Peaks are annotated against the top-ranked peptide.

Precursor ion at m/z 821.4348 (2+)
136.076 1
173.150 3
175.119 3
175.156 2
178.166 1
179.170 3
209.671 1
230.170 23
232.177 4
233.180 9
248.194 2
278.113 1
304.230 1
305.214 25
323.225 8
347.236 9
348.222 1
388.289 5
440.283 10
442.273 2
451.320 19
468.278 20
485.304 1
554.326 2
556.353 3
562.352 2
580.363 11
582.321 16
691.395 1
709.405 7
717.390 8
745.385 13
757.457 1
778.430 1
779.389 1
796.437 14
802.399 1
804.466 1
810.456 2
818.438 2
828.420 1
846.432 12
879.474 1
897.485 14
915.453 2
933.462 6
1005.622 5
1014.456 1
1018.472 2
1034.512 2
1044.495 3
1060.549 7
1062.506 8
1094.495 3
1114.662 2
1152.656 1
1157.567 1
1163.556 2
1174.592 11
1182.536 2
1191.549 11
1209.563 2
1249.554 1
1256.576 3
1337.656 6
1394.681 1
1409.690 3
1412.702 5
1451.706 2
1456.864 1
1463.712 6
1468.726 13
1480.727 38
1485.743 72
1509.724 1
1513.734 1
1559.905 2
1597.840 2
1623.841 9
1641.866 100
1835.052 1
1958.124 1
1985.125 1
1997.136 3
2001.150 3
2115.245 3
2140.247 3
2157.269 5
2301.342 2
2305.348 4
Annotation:
451.320: y1 +K[TMTpro]
580.363: y2 +E
709.405: y3 +E
796.437: y4 +S
897.485: y5 +T
1060.549: y6 +Y
1174.592: y7 +N
468.278: b1 +[TMTpro]-Y
582.321: b2 +N
745.385: b3 +Y
846.432: b4 +T
933.462: b5 +S
1062.506: b6 +E
1191.549: b7 +E
562.352: y2-H2O
691.395: y3-H2O
778.430: y4-H2O
879.474: y5-H2O
1157.567: y7-NH3
828.420: b4-H2O
915.453: b5-H2O
1044.495: b6-H2O
440.283: a1
554.326: a2
717.390: a3
818.438: a4
1034.512: a6
1163.556: a7
1641.866: precursor
136.076: immonium Y
305.214: tag ion
Candidates, best first:
1. [TMTpro]-YNYTSEEK[TMTpro] (prob. 0.99)
PTMs: a TMTpro tag on the N-terminus and a TMTpro tag on K8 | Molecular formula: C61[13C]14H114N12[15N]4O24 | Monoisotopic mass: 1640.8543 Da | Precursor error: +0.5 ppm | Bond coverage: 7 of 7 | Precursor neutral mass: 1640.855 Da | Residues the ladder does not order: none

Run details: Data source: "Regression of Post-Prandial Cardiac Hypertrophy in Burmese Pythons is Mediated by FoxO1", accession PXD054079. Species sampled: Python bivittatus. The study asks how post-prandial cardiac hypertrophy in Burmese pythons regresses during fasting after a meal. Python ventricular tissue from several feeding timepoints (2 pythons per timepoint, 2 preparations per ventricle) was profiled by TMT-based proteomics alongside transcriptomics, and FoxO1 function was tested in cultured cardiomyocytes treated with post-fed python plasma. Sample conditions: material: heart ventricle tissue; mixed: pooled feeding timepoints (TMT multiplex). Proteins were subjected to digestion with trypsin. Instrument | Q Exactive HF-X. Note that fragments of known charge are reported as if singly charged.